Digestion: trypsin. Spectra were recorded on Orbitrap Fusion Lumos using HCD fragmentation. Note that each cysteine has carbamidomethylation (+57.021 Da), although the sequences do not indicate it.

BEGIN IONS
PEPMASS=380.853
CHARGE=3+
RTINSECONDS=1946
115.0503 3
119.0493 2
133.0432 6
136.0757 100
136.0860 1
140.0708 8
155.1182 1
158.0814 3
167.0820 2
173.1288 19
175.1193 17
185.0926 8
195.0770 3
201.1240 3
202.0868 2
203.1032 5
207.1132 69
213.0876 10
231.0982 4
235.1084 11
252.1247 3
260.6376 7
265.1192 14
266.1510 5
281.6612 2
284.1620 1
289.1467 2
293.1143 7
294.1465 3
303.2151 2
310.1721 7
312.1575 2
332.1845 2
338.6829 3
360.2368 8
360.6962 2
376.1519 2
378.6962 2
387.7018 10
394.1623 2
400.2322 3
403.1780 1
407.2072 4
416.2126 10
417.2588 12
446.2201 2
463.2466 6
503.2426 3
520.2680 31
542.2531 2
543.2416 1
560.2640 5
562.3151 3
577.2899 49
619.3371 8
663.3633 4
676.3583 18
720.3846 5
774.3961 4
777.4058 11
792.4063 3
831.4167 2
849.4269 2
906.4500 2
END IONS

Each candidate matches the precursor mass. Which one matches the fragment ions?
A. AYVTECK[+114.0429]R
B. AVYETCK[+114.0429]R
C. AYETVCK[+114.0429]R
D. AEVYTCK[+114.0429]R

Choose C, AYETVCK[+114.0429]R. The counts of b and y ions that match are 6 for A, 4 for B, 9 for C and 4 for D.

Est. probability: 99%
Fragment assignments: 136.0757 (imm. Y); 207.1132 (a2); 577.2899 (y3); 173.1288 (internal-TV-CO); 676.3583 (y4); 175.1193 (y1); 265.1192 (internal-YE-CO); 417.2588 (y2); 235.1084 (b2); 777.4058 (y5); 213.0876 (internal-ET-H2O); 293.1143 (internal-YE); 133.0432 (imm. C(cam)); 203.1032 (internal-ET-CO); 560.2640 (y3-NH3); 231.0982 (internal-ET); 201.1240 (internal-TV); 338.6829 (y4 2+); 400.2322 (y2-NH3); 376.1519 (internal-YET-H2O); 906.4500 (y6); 289.1467 (y3 2+); 394.1623 (internal-YET); 403.1780 (internal-CK[+114.0429])